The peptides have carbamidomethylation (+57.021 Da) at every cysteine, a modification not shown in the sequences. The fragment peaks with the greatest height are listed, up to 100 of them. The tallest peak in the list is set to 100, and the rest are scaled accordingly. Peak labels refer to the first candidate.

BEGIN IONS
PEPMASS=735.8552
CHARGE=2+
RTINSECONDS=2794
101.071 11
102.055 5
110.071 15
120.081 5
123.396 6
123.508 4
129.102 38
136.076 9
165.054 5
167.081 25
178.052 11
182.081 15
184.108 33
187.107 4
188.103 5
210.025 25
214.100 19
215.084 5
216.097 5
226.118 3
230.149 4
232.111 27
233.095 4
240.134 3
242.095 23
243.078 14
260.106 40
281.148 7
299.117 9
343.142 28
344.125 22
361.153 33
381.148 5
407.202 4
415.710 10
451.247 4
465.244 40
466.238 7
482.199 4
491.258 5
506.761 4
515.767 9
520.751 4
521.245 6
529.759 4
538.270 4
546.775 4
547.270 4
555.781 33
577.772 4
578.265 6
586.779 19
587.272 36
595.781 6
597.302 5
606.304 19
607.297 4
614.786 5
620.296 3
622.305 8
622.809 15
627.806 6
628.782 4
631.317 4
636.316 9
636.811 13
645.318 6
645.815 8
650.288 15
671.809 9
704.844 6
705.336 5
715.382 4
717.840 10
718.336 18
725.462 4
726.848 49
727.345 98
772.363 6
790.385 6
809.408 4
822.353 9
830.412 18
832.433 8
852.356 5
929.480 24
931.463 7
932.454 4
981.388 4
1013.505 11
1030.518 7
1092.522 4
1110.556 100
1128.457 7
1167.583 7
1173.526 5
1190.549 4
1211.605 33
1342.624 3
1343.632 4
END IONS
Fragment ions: 182.081: y1 +Y | 281.148: y2 +V | 809.408: y6 | 1013.505: y8 +GF | 1110.556: y9 +P | 555.781: y9^2 | 1211.605: y10 +T | 606.304: y10^2 | 260.106: b2 +QM | 361.153: b3 +T | 538.270: b9^2 | 1190.549: b10 +D | 595.781: b10^2 | 645.318: b11^2 +V | 546.775: y9-H2O^2 | 547.270: y9-NH3^2 | 597.302: y10-H2O^2 | 242.095: b2-H2O | 243.078: b2-NH3 | 343.142: b3-H2O | 344.125: b3-NH3 | 529.759: b9-NH3^2 | 1173.526: b10-NH3 | 586.779: b10-H2O^2 | 587.272: b10-NH3^2 | 636.316: b11-H2O^2 | 636.811: b11-NH3^2 | 101.071: a1 | 232.111: a2 | 726.848: parent-H2O^2 | 727.345: parent-NH3^2 | 215.084: int(MT-H2O) | 233.095: int(MT) | 715.382: int(PGFRKE) | 102.055: imm. E | 120.081: imm. F | 136.076: imm. Y | 645.815: b11^2 13C
Putative peptide: QMTPGFRKEDVY
Reliability: 0.99
Calculated mass: 1469.6973 Da
Precursor mass error: -1.0 ppm
Explained intensity: 56%
Backbone bonds with an ion: 7 of 11
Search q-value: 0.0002
Protein: Dihydroxyacetone phosphate acyltransferase (GNPAT, O15228)
Residues: 500-511
Organism: Homo sapiens
Neutral mass: 1469.696 Da

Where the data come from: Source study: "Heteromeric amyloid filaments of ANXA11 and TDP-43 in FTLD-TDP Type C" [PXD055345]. Sample species: Homo sapiens. Experimental condition: material: prefrontal cortex, sarkosyl-insoluble filament extract; clinical group: FTLD-TDP type C; extract: sarkosyl-insoluble, chymotrypsin digest; fraction: 2. Protein cleavage by chymotrypsin. Setup: Q Exactive Plus, HCD.